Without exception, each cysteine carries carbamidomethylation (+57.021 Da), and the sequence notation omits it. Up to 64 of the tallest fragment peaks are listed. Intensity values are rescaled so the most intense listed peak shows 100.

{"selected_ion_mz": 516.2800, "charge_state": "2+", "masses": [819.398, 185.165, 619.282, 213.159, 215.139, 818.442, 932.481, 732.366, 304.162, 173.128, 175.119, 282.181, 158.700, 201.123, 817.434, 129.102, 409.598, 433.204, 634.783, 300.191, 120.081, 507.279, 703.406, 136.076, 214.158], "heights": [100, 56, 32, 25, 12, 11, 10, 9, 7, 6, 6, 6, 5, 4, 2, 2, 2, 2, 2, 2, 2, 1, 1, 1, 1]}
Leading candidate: VLSIWEER
Posterior probability: 0.99
Close rivals: none
PTMs: none; Formula: C47H74N12O14; Precursor mass error: +0.7 ppm; Cleavages seen: 7 of 7; Protein match: Regulation of nuclear pre-mRNA domain-containing protein 1A (RPRD1A, Q96P16); Position in protein: 107-114; Observed mass: 1030.545 Da; Residues whose order the peaks leave open: none
Fragment matches:
int. LS-CO: 173.128
y1: 175.119
a2: 185.165
int. LS: 201.123
b2: 213.159
b3-H2O: 282.181
b3: 300.191
y2: 304.162
y3: 433.204
parent-H2O²⁺: 507.279
y4: 619.282
y5: 732.366
y6: 819.398
y7: 932.481

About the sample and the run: The sample comes from Homo sapiens. Sample conditions: strain: HCT116; material: cells; treatment: DSP crosslinking; extract: immunoprecipitation, on-bead tryptic digest. Digestion was done with trypsin. Analysis was carried out on Q Exactive Plus. Multiply charged fragments may be listed at their singly charged m/z, since the data were charge-deconvoluted.